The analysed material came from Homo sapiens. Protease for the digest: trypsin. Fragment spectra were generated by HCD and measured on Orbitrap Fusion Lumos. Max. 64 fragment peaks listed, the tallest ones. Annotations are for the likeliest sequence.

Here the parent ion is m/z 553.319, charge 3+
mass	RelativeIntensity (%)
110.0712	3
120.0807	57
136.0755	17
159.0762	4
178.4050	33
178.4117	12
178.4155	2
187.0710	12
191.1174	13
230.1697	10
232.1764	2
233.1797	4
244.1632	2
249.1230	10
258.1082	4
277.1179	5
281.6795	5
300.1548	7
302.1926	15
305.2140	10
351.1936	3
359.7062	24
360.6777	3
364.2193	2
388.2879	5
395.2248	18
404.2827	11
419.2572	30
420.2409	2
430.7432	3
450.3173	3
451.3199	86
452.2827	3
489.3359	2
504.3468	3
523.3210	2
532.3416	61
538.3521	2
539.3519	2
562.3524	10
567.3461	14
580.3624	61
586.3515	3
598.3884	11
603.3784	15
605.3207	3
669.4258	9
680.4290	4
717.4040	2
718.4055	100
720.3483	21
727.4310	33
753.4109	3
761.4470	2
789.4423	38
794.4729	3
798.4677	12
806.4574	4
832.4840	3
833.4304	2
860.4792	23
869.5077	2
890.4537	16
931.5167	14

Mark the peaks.
y1 +K(+304.21) 451.3199; y2 +E 580.3624; y3 +F 727.4310; y3^2 364.2193; y4 +A 798.4677; y5 +A 869.5077; b1 +(+304.21)-N 419.2572; b2 +L 532.3416; b3 +A 603.3784; b4 +D 718.4055; b5 +A 789.4423; b6 +A 860.4792; b7 +A 931.5167; y2-H2O 562.3524; y2-H2O^2 281.6795; b3-NH3 586.3515; a2 504.3468; a5 761.4470; a6 832.4840; internal AD-CO 159.0762; internal AD 187.0710; internal FE-CO 249.1230; internal ADA 258.1082; internal FE 277.1179; internal LAD 300.1548; imm(F) 120.0807; intact tag 305.2140

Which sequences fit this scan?
- (+304.21)-NLADAAAFEK(+304.21) (0.99)